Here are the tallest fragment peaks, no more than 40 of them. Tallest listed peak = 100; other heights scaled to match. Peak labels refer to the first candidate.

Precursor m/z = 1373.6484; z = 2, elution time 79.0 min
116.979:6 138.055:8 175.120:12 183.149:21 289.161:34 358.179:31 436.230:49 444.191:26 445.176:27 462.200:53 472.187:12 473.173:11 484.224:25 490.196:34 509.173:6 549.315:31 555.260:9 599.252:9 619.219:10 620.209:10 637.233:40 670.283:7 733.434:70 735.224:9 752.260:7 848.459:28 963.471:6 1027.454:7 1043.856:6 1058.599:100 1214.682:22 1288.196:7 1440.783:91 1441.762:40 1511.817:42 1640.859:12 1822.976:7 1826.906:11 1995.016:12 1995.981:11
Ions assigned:
y1 175.120
y3 289.161
y4 436.230
y5 549.315
y7 733.434
y8 848.459
y10 1058.599
y12 1214.682
y14 1440.783
y15 1511.817
y16 1640.859
y19 1995.016
b4 490.196
b5 637.233
b6 752.260
b4-H2O 472.187
b4-NH3 473.173
b5-H2O 619.219
b5-NH3 620.209
b6-NH3 735.224
a4 462.200
internal PIM(ox) 358.179
internal C(triox)PIM(ox) 509.173
Matches:
  QC(triox)PIM(ox)DPAWEAPEGVPIDAIIFGGR: probable
Modified residues: trioxidation on C2 and oxidation on M5
Elemental formula: C121H184N30O39S2
Precursor mass error: +1.6 ppm
Species: Homo sapiens
Precursor neutral mass: 2745.282 Da

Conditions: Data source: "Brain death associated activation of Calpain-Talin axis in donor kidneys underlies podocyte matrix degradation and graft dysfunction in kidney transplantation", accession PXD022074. Sample source (organism): Homo sapiens. Experimental condition: run type: fraction series; material: kidney cortex biopsy, pooled; fraction: gel slice 11. Digestion was done with trypsin. Acquired on Q Exactive HF.